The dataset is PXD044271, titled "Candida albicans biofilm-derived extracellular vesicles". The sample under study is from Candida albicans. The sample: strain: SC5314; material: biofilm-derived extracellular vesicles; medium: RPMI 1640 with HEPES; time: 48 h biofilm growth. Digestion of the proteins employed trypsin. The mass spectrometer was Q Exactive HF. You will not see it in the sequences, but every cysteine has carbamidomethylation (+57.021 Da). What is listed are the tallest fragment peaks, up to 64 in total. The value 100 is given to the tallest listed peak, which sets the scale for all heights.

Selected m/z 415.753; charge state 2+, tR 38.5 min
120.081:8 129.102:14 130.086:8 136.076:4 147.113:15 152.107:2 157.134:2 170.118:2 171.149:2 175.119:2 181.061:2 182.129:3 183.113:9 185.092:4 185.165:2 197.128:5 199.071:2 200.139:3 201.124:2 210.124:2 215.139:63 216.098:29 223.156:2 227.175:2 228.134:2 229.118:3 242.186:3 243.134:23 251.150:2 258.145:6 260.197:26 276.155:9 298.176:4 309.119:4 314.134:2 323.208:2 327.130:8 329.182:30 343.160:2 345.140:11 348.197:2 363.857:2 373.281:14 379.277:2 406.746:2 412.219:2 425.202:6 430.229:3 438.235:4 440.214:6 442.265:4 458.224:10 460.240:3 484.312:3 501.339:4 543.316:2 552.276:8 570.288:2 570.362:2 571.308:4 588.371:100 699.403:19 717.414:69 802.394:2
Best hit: LESQILK
Estimated confidence: 0.99
Monoisotopic mass: 829.4909 Da
Matched intensity: 79%
Cleavages seen: 6 of 6
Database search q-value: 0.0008
Measured neutral mass: 829.491 Da
Residues the ladder does not order: none
What each peak is:
120.081 8 ?
129.102 14 y1-H2O
130.086 8 y1-NH3
136.076 4 ?
147.113 15 y1
152.107 2 ?
157.134 2 ?
170.118 2 ?
171.149 2 ?
175.119 2 ?
181.061 2 ?
182.129 3 ?
183.113 9 ?
185.092 4 ?
185.165 2 ?
197.128 5 ?
199.071 2 ?
200.139 3 ?
201.124 2 ?
210.124 2 ?
215.139 63 a2
216.098 29 int. SQ
223.156 2 ?
227.175 2 int. IL
228.134 2 ?
229.118 3 ?
242.186 3 y2-H2O
243.134 23 b2
251.150 2 ?
258.145 6 ?
260.197 26 y2
276.155 9 ?
298.176 4 ?
309.119 4 ?
314.134 2 ?
323.208 2 ?
327.130 8 int. ESQ-H2O
329.182 30 int. SQI
343.160 2 ?
345.140 11 int. ESQ
348.197 2 ?
363.857 2 ?
373.281 14 y3
379.277 2 ?
406.746 2 prec-H2O^2+
412.219 2 ?
425.202 6 ?
430.229 3 a4
438.235 4 ?
440.214 6 b4-H2O
442.265 4 int. SQIL
458.224 10 b4
460.240 3 ?
484.312 3 y4-NH3
501.339 4 y4
543.316 2 a5
552.276 8 ?
570.288 2 ?
570.362 2 y5-H2O
571.308 4 b5
588.371 100 y5
699.403 19 y6-H2O
717.414 69 y6
802.394 2 ?